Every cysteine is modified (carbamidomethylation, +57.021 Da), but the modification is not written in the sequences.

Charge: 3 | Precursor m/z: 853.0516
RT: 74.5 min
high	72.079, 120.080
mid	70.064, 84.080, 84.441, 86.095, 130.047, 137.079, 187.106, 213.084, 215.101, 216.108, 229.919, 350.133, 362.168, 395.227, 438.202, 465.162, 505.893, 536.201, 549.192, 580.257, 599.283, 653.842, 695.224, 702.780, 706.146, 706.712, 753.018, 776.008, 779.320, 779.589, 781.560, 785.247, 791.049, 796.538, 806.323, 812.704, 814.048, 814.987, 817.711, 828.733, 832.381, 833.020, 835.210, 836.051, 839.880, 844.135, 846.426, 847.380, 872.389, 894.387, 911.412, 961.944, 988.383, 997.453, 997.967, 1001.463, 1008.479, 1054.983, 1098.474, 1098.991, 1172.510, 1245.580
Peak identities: 1245.580 is y10, 911.412 is y15^2, 961.944 is y16^2, 997.453 is y17^2, 1054.983 is y18^2, 1098.474 is y19^2, 215.101 is b2, 362.168 is b3, 187.106 is a2, 847.380 is precursor-17^3, 350.133 is internal DFS, 465.162 is internal DFSD, 72.079 is imm. V, 120.080 is imm. F
Peptide call: VDFSDATFDTNVSYQHFSSAYR
Est. probability: 90%
Mods: none | Monoisotopic mass: 2556.1193 Da | Error: +5.3 ppm | Measured neutral mass: 2556.133 Da

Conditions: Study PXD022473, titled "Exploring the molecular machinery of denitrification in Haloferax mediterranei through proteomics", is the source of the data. The sample was sourced from Haloferax mediterranei ATCC 33500. Experimental condition: strain: R-4 (ATCC 33500); material: membrane fraction (detergent micelles); genotype: wild type; treatment: anaerobic with 50 mM nitrate (denitrifying); time: 6 days anaerobic incubation; medium: 20% salt water with 0.5% yeast extract; extract: Triton X-100 solubilised membrane proteins; method: reversed-phase peptide LC, positive ESI QTOF, Auto MS/MS. The protease here was trypsin. Fragmentation technique: CID.